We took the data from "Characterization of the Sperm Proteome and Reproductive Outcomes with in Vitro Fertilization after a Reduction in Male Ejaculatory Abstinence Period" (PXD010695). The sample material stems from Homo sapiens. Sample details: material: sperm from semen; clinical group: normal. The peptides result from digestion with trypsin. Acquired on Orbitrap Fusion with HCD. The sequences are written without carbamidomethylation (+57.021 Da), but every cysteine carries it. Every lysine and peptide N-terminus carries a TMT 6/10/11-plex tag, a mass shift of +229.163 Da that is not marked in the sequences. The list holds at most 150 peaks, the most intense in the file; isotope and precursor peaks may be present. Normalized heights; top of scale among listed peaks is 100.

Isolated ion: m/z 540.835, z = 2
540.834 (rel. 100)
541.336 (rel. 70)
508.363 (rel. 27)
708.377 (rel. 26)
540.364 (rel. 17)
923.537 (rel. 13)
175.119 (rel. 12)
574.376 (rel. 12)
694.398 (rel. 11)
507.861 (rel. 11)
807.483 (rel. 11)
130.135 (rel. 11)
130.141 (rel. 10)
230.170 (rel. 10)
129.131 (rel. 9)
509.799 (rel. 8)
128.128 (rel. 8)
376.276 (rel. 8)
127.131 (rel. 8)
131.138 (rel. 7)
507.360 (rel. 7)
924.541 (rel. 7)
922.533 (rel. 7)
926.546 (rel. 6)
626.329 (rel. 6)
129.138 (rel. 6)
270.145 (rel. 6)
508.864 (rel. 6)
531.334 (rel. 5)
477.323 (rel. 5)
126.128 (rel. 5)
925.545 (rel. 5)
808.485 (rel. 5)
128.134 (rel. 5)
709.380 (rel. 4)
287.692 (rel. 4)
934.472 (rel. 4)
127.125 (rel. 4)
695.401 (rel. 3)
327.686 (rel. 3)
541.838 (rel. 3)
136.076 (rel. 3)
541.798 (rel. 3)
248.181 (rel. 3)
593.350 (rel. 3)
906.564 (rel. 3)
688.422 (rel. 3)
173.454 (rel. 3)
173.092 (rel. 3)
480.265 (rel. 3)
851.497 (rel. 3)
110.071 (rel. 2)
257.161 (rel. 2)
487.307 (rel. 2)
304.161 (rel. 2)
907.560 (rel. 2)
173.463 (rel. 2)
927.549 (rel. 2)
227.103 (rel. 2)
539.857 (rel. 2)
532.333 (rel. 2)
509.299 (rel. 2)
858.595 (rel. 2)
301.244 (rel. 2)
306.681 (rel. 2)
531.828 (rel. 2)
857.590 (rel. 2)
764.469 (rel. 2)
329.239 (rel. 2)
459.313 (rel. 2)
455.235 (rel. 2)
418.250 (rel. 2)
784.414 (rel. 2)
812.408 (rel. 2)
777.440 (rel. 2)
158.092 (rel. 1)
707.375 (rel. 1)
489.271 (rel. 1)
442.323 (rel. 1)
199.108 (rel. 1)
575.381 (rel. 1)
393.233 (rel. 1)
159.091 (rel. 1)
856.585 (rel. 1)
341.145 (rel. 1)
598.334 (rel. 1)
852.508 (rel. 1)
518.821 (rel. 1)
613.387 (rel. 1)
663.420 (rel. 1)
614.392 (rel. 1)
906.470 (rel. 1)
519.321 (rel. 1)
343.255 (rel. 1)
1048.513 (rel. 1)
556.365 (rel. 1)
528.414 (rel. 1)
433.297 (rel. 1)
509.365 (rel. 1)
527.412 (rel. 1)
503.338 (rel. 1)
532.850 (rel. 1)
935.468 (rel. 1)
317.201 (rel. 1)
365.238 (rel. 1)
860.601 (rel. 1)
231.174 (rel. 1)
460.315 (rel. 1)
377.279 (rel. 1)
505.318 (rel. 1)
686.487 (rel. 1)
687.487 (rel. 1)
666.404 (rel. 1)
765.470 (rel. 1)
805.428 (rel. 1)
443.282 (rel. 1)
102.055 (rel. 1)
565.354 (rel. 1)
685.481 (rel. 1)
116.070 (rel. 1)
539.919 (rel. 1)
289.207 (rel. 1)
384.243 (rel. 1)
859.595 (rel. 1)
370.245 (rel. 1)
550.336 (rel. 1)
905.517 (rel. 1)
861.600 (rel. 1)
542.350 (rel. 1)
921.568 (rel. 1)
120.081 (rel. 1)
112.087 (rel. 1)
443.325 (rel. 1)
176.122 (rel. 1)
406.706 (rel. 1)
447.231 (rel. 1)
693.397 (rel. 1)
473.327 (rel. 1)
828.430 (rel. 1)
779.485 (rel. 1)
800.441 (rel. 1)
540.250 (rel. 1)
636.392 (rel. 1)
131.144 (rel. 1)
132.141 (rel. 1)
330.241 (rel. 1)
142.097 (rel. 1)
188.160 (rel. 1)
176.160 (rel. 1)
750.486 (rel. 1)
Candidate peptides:
  STIYLVR: 99%
Chemical formula: C47[13C]4H86N11[15N]O13
Calculated mass: 1079.6542 Da
Intensity explained: 51%
Bonds covered: 6 of 6
From protein: T-cell immunomodulatory protein (ITFG1, Q8TB96)
Position in protein: 288-294
Organism: Homo sapiens
Precursor neutral mass: 1079.655 Da
Residues whose order the peaks leave open: none
Fragment ions: 112.087 immonium R-17, 126.128 reporter ion, 127.125 reporter ion, 127.131 reporter ion, 128.128 reporter ion, 128.134 reporter ion, 129.131 reporter ion, 129.138 reporter ion, 130.135 reporter ion, 130.141 reporter ion, 131.138 reporter ion, 131.144 reporter ion, 132.141 reporter ion M+1, 136.076 immonium Y, 158.092 y1-17, 175.119 y1, 176.122 y1 M+1, 230.170 whole tag, 231.174 whole tag M+1, 257.161 y2-17, 289.207 a1, 317.201 b1, 370.245 y3-17, 418.250 b2, 503.338 a3, 531.334 b3, 531.828 parent-18^2+, 532.333 parent-18^2+ M+1, 540.834 parent^2+, 541.336 parent^2+ M+1, 541.838 parent^2+ M+2, 550.336 y4, 663.420 y5, 666.404 a4, 694.398 b4, 695.401 b4 M+1, 764.469 y6, 765.470 y6 M+1, 779.485 a5, 807.483 b5, 808.485 b5 M+1